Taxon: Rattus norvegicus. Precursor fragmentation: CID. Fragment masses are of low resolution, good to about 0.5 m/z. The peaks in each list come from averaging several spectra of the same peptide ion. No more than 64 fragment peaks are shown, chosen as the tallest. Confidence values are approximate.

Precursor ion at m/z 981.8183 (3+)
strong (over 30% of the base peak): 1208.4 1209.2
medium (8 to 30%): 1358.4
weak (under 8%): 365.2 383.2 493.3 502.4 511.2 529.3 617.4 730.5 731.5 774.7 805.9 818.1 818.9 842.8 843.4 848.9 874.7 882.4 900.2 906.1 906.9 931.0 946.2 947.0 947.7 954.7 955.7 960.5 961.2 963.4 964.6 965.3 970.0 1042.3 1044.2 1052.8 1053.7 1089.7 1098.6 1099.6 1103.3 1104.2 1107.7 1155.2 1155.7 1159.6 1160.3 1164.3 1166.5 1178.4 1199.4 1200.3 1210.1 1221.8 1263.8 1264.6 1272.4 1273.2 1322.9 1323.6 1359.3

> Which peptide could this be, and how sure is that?
  EVATQPLTQDLLSHEDC[Carbamidomethyl]YILDQGGLK 99%

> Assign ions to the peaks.
y6 (617.4), y7 +L (730.5), y8 +I (843.4), y14++ (818.1), y18++ (1052.8), y19++ +T (1103.3), y21++ +PL (1208.4), y22++ +Q (1272.4), y23++ +T (1322.9), y24++ +A (1358.4), b19-H2O++ (1098.6), y7 iso1 (731.5)

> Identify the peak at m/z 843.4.
The peak at m/z 843.4 is assigned to y8, which represents the last 8 residues (ILDQGGLK), charge 1+.

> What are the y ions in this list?
y6, y7, y8, y14, y18, y19, y21, y22, y23 and y24.